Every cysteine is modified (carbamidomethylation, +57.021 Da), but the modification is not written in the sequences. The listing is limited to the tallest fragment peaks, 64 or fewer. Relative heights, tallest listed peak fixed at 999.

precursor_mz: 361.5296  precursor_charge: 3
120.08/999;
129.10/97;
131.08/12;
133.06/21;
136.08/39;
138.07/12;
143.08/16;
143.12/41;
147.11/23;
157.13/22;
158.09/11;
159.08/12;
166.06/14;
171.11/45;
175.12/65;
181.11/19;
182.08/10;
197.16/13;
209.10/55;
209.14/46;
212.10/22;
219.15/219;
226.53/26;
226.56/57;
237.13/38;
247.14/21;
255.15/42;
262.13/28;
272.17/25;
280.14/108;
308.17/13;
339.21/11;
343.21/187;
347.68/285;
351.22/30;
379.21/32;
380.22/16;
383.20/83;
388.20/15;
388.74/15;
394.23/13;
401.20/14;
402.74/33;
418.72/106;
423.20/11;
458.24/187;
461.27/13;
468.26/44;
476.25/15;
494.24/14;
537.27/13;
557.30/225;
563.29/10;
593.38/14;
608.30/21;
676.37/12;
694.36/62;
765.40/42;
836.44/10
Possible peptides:
* HGLAVTWNGK (90%)
Modified residues: none; Molecular formula: C49H75N15O13; Theoretical neutral mass: 1081.5669 Da; Bond coverage: 4 of 9; From protein: Queuine tRNA-ribosyltransferase (tgt, A0ABX5QSM2); Protein positions: 276-285; Measured neutral mass: 1081.567 Da; Order not fixed by the main ion series: H1-L3, V5-W7, N8-G9
Marked peaks:
y_1-H2O	129.10
y_1	147.11
b_3	308.17
a_4	351.22
b_4	379.21
b_7++	383.20
b_7	765.40

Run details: This sample is of Fervidobacterium changbaicum origin. Sample conditions: strain: CBS-1; genome: CP026721. Cleavage enzyme: trypsin. Source instrument: Orbitrap Exploris 480.